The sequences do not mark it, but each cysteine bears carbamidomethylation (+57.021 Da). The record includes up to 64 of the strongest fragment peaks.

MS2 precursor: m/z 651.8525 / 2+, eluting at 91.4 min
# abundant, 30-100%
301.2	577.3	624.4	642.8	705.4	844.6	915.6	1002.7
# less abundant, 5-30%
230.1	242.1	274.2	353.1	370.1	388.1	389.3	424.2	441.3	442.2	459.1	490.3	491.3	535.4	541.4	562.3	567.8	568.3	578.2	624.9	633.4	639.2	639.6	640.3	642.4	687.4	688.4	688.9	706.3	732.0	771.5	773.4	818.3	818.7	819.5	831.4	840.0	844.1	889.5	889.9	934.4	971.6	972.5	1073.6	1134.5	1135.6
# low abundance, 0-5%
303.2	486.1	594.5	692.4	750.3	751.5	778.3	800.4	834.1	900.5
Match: NDASAPLVGLAFK (confidence 0.99)
Modified residues: none | Calculated mass: 1301.6980 Da | Cleavages seen: 5 of 12 | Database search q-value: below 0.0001 | Organism: Prymnesium parvum | Stretches of unproven order: N1-D2, P6-V8, G9-K13
Marked peaks:
- 230.1: b2
- 301.2: b3
- 370.1: b4-H2O
- 388.1: b4
- 441.3: b5-H2O
- 459.1: b5
- 535.4: y5
- 642.8: precursor-H2O++
- 750.3: b8-H2O
- 844.6: y8
- 915.6: y9
- 1002.7: y10
- 1073.6: y11

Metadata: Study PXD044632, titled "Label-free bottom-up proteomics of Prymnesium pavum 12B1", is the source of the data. Sample from Prymnesium parvum. Digest: trypsin. Instrument: Orbitrap Fusion; fragmentation: CID. Expect fragment mass errors of up to 0.5 m/z.